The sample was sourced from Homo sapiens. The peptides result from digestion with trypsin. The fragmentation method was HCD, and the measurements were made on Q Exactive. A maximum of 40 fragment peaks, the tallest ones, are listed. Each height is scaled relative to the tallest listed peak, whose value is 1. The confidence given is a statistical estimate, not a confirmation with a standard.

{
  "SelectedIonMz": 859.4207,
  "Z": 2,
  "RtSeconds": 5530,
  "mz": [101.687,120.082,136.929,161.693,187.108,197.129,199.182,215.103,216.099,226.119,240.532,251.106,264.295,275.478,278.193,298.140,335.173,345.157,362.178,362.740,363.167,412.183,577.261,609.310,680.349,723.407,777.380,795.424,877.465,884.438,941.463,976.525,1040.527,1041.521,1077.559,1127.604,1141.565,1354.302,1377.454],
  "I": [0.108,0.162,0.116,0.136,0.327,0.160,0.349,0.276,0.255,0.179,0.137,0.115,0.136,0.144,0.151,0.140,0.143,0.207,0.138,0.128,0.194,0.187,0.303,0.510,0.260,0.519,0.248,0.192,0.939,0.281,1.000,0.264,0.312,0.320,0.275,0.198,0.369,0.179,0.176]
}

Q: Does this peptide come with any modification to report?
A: Modified: yes (oxidation on M13 and a heavy SILAC label on R16).

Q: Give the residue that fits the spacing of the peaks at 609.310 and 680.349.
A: The separation is 71.039, consistent with alanine (A) at residue mass 71.037.

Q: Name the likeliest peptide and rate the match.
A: DVTNFTVGGFAPM(+15.99)SPR(+6.02) - 99%

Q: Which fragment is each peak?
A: immonium F at 120.08 | a2 at 187.11 | b2 at 215.10 | TN internal at 216.10 | y2 at 278.19 | b3-H2O at 298.14 | TNF-H2O internal at 345.16 | TNF internal at 363.17 | b4-H2O at 412.18 | b5 at 577.26 | y5 at 609.31 | y6 at 680.35 | b7 at 777.38 | y9-CH4SO at 877.47 | y8 at 884.44 | y9 at 941.46 | y10-CH4SO at 976.53 | y10 at 1040.53 | y10 iso1 at 1041.52 | y11 at 1141.57

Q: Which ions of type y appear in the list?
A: y2, y5, y6, y8, y9, y10 and y11.